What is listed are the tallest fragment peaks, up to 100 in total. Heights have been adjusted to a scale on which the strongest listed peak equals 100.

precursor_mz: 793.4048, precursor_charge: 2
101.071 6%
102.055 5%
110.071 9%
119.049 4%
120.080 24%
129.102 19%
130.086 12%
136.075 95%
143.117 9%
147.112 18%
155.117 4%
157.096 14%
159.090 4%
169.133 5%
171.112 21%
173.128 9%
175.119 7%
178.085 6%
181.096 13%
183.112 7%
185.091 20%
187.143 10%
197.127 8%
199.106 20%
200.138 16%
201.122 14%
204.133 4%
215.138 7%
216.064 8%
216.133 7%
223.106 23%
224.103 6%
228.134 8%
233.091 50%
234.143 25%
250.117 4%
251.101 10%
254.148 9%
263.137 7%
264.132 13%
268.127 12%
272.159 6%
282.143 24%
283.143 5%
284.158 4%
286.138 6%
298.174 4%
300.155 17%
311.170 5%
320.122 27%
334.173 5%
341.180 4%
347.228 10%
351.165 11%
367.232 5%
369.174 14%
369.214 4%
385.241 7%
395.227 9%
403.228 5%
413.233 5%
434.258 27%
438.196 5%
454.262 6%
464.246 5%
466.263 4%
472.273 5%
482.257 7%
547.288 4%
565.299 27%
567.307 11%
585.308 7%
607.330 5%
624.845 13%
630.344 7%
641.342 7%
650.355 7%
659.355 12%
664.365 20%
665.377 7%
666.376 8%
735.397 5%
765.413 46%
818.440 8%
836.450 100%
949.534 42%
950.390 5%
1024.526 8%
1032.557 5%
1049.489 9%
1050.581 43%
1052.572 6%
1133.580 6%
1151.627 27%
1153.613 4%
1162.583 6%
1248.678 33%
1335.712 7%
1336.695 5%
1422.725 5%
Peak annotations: 147.11 y1, 234.14 y2, 347.23 y3, 434.26 y4, 565.30 y5, 664.37 y6, 765.41 y7, 836.45 y8, 949.53 y9, 1050.58 y10, 1151.63 y11, 1248.68 y12, 624.85 y12++, 1335.71 y13, 251.10 b2, 129.10 y1-H2O, 130.09 y1-NH3, 216.13 y2-H2O, 547.29 y5-H2O, 818.44 y8-H2O, 466.26 y9-H2O++, 567.31 y11-H2O++, 659.36 y13-H2O++, 233.09 b2-H2O, 320.12 b3-H2O, 223.11 a2, 157.10 internal SP-CO, 171.11 internal PT-CO, 173.13 internal TV-CO, 181.10 internal PT-H2O, 183.11 internal TV-H2O, 185.09 internal SP, 187.14 internal TI-CO, 197.13 internal TI-H2O, 199.11 internal PT, 201.12 internal TV, 215.14 internal TI, 254.15 internal ATV-H2O, 268.13 internal SPT-H2O, 272.16 internal ATV, 282.14 internal PTT-H2O, 286.14 internal SPT, 300.16 internal PTT, 385.24 internal IATV, 136.08 Imm-Y
Assignment: YSSPTTIATVMSLSK
How sure: 0.90
Other possibilities: none found
Modifications: none
Monoisotopic mass: 1584.8069 Da
Share of listed intensity explained: 72%
Protein's organism: Mus musculus
Precursor neutral mass: 1584.795 Da
Order not shown by the fragments: Y1-S2

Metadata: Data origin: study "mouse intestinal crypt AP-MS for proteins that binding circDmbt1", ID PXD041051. The sample derives from Mus musculus. This study looks for mouse intestinal crypt proteins that bind the circular RNA circDmbt1. Crypt protein extracts were pulled down with a biotin-labelled circDmbt1 probe or a control probe and analysed by mass spectrometry. Biotin-coupled circDmbt1 or control RNA probe bound to avidin magnetic beads, incubated with intestinal crypt protein extract; bound proteins eluted, silver stained and analysed by LC-MS/MS on a Q Exactive. Enzyme: trypsin. How were the spectra acquired? On Q Exactive, using HCD.